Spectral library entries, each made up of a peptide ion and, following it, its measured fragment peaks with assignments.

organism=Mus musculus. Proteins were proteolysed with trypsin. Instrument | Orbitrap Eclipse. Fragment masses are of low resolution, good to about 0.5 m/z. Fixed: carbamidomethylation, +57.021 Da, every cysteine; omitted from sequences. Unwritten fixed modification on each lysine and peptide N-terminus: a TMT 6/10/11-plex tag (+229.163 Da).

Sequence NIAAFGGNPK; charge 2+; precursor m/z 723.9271
219.15 1
229.23 3
230.23 63
231.01 4
247.23 2
248.23 1
273.20 4
299.22 2
313.33 2
316.30 19 a1
319.25 4
344.29 72 b1
345.20 8
376.35 12 y1
377.19 2 y1 13C
386.30 3
429.35 31 a2
430.35 4
456.33 4 y2-NH3
457.35 45 b2
458.34 3 b2 13C
473.36 100 y2
474.39 6 y2 13C
500.34 5 a3
511.31 2 b3-NH3
527.57 3
528.38 55 b3
529.60 5
570.36 3 y3-NH3
571.46 7 a4
582.34 1 b4-NH3
587.49 8 y3
599.43 46 b4
600.72 2
644.40 9 y4
645.47 1 y4 13C
700.79 2
701.54 37 y5
715.41 21
718.54 8 a5
746.54 22 b5
803.46 10 b6
804.30 2 b6 13C
831.46 2 y6-NH3
832.40 2 y6-NH3 13C
836.34 1
848.56 30 y6
858.51 1
860.47 12 b7
877.72 2
902.49 2
919.50 27 y7
920.30 4
929.53 5
946.56 10 a8
973.54 3 y8-NH3
974.57 40 b8
975.83 6
990.58 31 y8
991.56 4 y8 13C
1000.55 4
1071.52 1
1089.55 3
1103.65 11 y9
1104.81 1 y9 13C
1113.55 2
1200.70 2
1217.69 9
1272.68 5
1274.68 4
1275.67 4
1288.72 11
1289.69 29
1290.62 12
1291.68 17
1292.80 27
P(correct): 99%